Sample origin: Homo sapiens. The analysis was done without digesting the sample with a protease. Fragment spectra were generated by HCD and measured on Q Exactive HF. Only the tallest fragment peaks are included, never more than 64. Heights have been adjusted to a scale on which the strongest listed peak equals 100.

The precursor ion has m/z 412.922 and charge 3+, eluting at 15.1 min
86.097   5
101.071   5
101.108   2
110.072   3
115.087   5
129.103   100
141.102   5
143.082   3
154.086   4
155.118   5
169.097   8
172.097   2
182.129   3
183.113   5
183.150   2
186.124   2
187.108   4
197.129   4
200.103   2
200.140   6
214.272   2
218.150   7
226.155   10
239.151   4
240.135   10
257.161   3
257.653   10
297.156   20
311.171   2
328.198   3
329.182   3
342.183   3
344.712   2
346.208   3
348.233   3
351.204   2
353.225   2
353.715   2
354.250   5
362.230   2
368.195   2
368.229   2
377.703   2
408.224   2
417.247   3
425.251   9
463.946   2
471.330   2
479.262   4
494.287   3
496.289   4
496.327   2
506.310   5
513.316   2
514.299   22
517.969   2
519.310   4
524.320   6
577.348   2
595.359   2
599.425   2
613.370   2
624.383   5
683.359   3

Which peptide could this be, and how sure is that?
{"KAPAQKVPAQKA": "99%"}

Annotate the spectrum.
{"y2+": 218.150, "y3+": 346.208, "y4+": 417.247, "y5+": 514.299, "y5++": 257.653, "y6+": 613.370, "y10++": 519.310, "b2+": 200.140, "b4+": 368.229, "b5+": 496.289, "b6+": 624.383, "b7++": 362.230, "y3-H2O+": 328.198, "y3-NH3+": 329.182, "b2-H2O+": 182.129, "b2-NH3+": 183.113, "b4-NH3+": 351.204, "b5-NH3+": 479.262, "b5-NH3++": 240.135, "b7-H2O++": 353.225, "b7-NH3++": 353.715, "a1+": 101.108, "int PAQ": 297.156, "int APAQ": 368.195, "int PAQK": 425.251, "int PAQKV": 524.320, "imm. Q": 101.071}

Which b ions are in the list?
b2, b4, b5, b6 and b7.

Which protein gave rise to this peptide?
Large ribosomal subunit protein eL14 (RPL14, P50914), residues 172 to 183.

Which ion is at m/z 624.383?
Ion: b6+. m/z: 624.383. Corresponds to the first 6 residues (KAPAQK), charge 1+.